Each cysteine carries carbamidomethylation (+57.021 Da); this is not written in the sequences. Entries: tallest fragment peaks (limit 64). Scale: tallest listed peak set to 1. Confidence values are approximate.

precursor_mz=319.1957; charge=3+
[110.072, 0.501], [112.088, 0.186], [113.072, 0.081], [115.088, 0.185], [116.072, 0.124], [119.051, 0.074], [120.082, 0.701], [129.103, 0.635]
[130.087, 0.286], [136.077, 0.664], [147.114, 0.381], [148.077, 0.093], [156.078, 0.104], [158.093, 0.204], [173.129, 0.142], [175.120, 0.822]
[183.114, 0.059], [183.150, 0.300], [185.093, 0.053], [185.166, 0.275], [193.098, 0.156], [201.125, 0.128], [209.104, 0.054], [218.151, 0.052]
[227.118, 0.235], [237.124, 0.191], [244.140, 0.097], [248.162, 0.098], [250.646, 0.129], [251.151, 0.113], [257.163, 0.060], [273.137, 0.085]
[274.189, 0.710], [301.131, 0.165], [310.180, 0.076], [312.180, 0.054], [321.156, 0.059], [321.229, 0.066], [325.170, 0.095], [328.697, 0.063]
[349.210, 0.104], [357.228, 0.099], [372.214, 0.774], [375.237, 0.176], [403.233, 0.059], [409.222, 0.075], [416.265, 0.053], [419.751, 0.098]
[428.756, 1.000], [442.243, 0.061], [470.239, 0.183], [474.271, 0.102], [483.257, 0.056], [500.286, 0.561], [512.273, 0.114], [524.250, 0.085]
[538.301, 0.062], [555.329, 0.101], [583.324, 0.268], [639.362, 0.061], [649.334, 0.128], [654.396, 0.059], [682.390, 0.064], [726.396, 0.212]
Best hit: VLSRPEVR - high
Calculated monoisotopic mass: 954.5611 Da
Backbone bonds with an ion: 7 of 7
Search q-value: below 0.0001
Neutral mass: 954.565 Da
Annotation: [(428.756, "y7²⁺"), (175.120, "y1"), (372.214, "y6²⁺"), (274.189, "y2"), (500.286, "y4"), (185.166, "a2"), (726.396, "y6-NH3"), (158.093, "y1-NH3"), (112.088, "immonium R-NH3"), (470.239, "int(SRPE)"), (250.646, "y4²⁺"), (357.228, "int(LSR)"), (419.751, "y7-H2O²⁺"), (682.390, "b6"), (328.697, "y5²⁺"), (639.362, "y5-NH3"), (257.163, "y2-NH3"), (403.233, "y3"), (654.396, "a6"), (483.257, "y4-NH3")]

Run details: Sample: Candida albicans. Peptides were generated by digestion with trypsin. Fragmentation by HCD; spectra measured on LTQ Orbitrap Elite.